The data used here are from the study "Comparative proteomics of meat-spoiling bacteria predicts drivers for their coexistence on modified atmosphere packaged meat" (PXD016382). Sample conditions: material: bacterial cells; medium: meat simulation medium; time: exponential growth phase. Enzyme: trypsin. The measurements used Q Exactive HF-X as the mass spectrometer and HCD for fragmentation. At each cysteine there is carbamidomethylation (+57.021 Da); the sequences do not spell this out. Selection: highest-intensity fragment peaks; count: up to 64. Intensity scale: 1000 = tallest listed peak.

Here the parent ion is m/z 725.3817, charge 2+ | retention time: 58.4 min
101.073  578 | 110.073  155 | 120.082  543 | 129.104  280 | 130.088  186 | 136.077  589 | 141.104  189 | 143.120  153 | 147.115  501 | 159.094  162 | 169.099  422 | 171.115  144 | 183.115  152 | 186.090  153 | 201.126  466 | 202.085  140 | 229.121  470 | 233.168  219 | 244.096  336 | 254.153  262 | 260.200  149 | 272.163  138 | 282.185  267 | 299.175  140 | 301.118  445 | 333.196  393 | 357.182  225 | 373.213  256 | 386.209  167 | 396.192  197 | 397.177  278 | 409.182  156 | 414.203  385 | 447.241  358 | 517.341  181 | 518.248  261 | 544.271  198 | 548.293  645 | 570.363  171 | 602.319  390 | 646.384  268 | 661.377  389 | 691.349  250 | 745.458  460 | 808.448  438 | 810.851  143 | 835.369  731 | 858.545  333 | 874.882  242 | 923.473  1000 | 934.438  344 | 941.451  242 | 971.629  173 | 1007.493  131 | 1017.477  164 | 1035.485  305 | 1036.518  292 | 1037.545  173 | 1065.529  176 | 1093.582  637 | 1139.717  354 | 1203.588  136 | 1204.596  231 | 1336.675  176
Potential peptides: {"IDQGIDFLTNWK": 0.99}
Modified residues: none
Formula: C67H100N16O20
Mass error: +13.0 ppm
Share of listed intensity explained: 53%
Cleavages seen: 11 of 11
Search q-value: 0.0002
Source protein: Methyltransferase domain-containing protein (RAK27_15500, A0AAW9JT87)
Location: 4-15
Measured neutral mass: 1448.749 Da
Order taken from the database: none
Annotation:
  101.073 immonium Q
  120.082 immonium F
  129.104 y1-H2O
  130.088 y1-NH3
  143.120 GI-CO internal
  147.115 y1
  159.094 immonium W
  171.115 GI internal
  186.090 QG internal
  201.126 a2
  229.121 b2
  244.096 DQ internal
  299.175 QGI internal
  301.118 DQG internal
  333.196 y2
  357.182 b3
  386.209 a4
  396.192 b4-H2O
  397.177 b4-NH3
  414.203 b4
  447.241 y3
  548.293 y4
  602.319 y10-H2O 2+
  661.377 y5
  808.448 y6
  923.473 y7
  1093.582 y9
  1336.675 y11